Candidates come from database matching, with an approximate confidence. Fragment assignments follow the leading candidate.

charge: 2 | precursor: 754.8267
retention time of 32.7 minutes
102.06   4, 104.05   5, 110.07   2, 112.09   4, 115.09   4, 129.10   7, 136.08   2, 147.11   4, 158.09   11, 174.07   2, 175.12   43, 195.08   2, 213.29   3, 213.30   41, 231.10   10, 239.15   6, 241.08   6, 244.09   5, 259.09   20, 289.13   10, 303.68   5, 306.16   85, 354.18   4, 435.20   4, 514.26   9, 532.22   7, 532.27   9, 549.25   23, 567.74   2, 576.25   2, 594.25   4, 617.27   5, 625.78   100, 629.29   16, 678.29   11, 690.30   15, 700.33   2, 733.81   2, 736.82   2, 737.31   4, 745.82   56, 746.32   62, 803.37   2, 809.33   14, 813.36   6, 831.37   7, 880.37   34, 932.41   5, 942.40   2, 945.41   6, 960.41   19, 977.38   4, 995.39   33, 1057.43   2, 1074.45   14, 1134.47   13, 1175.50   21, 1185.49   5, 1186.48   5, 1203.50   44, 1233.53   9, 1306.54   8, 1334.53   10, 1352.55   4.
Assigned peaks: 175.12 -> y1 | 306.16 -> y2 | 435.20 -> y3 | 549.25 -> y4 | 678.29 -> y5 | 809.33 -> y6 | 880.37 -> y7 | 995.39 -> y8 | 576.25 -> y9++ | 625.78 -> y10++ | 690.30 -> y11++ | 259.09 -> b2 | 514.26 -> b4 | 629.29 -> b5 | 700.33 -> b6 | 831.37 -> b7 | 960.41 -> b8 | 1074.45 -> b9 | 1203.50 -> b10 | 1334.53 -> b11 | 158.09 -> y1-NH3 | 289.13 -> y2-NH3 | 532.22 -> y4-NH3 | 977.38 -> y8-H2O | 1134.47 -> y9-NH3 | 567.74 -> y9-NH3++ | 1233.53 -> y10-NH3 | 617.27 -> y10-NH3++ | 241.08 -> b2-H2O | 813.36 -> b7-H2O | 942.40 -> b8-H2O | 1057.43 -> b9-NH3 | 1185.49 -> b10-H2O | 102.06 -> a1 | 231.10 -> a2 | 803.37 -> a7 | 932.41 -> a8 | 1175.50 -> a10 | 1306.54 -> a11 | 745.82 -> precursor-H2O++ | 746.32 -> precursor-NH3++ | 244.09 -> int(EN) | 104.05 -> Imm-M | 112.09 -> Imm-R-NH3
Interpretation: EEVRDAMENEMR (high, 99%)
Mods: none
Chemical formula: C58H97N19O24S2
Mass error: -0.5 ppm
Matched intensity: 87%
Species: Homo sapiens

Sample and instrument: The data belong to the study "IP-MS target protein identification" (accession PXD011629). Sample conditions: material: SDS-PAGE gel band of immunoprecipitate; treatment: immunoprecipitation with monoclonal antibody; extract: antibody pull-down, in-gel digest. Cleaved with trypsin. Fragmented by HCD.